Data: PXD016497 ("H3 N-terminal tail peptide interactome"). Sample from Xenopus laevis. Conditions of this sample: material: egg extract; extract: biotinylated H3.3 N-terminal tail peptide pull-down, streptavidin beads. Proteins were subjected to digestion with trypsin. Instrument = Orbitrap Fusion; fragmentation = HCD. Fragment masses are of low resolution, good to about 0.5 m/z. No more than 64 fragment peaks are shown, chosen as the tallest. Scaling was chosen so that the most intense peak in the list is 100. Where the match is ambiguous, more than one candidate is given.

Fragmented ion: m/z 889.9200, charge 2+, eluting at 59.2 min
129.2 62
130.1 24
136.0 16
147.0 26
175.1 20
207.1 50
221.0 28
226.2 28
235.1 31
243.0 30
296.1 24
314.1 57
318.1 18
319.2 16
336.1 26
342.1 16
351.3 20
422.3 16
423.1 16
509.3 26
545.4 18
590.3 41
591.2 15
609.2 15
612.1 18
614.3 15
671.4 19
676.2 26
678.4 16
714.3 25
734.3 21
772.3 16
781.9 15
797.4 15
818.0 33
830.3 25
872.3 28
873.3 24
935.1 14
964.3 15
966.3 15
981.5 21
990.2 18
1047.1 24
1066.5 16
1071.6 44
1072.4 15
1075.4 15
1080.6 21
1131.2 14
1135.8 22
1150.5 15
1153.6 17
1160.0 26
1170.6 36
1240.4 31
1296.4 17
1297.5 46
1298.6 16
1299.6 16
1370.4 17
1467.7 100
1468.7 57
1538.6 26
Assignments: {"129.2": "y1-H2O", "147.0": "y1", "207.1": "a2", "235.1": "b2", "318.1": "b3-H2O", "336.1": "b3", "351.3": "y3", "422.3": "y4", "509.3": "y5", "590.3": "y6-H2O", "591.2": "y6-H2O M+1", "609.2": "b6-H2O", "714.3": "b7", "797.4": "b8-H2O", "964.3": "y9", "1153.6": "b11-H2O", "1467.7": "b15-H2O", "1468.7": "b15-H2O M+1"}
Candidate: SFTFGSSTNNQVSAGFK
Match confidence: 0.99
Modified residues: none | Mass error: -0.9 ppm | Taxon: Xenopus laevis | Precursor neutral mass: 1777.825 Da | Order taken from the database: S1-F2, F4-S7, N9-V12, G15-F16